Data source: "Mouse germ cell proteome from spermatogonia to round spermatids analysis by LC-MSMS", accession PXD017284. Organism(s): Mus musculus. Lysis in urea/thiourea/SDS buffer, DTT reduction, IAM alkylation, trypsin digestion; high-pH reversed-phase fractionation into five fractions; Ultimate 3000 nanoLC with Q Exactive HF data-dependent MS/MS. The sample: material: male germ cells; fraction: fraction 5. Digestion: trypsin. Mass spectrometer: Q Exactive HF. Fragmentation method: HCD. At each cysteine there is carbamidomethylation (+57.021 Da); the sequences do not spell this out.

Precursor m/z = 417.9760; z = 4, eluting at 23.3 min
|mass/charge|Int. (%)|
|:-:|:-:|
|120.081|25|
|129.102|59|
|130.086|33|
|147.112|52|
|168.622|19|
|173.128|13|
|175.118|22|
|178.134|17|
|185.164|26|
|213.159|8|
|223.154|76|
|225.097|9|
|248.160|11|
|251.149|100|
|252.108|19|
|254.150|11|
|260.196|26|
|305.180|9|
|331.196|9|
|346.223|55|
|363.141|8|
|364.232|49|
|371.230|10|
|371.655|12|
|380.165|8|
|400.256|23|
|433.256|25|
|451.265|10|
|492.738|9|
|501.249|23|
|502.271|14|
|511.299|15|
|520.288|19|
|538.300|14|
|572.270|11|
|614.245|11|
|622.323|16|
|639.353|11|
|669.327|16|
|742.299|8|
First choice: HLISSLQNHNHQLK - confident, 99%
Molecular formula: C72H117N25O21
Theoretical neutral mass: 1667.8856 Da
Share of listed intensity explained: 66%
Backbone bonds with an ion: 7 of 13
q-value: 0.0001
Neutral mass: 1667.875 Da
Residues the ladder does not order: H1-L2, L6-H9, N10-Q12
Labelled peaks: 147.112 = y1, 260.196 = y2, 639.353 = y5, 251.149 = b2, 364.232 = b3, 451.265 = b4, 538.300 = b5, 129.102 = y1-H2O, 130.086 = y1-NH3, 371.230 = y3-NH3, 622.323 = y5-NH3, 501.249 = y8-NH3++, 346.223 = b3-H2O, 433.256 = b4-H2O, 520.288 = b5-H2O, 223.154 = a2, 252.108 = internal-NH, 380.165 = internal-QNH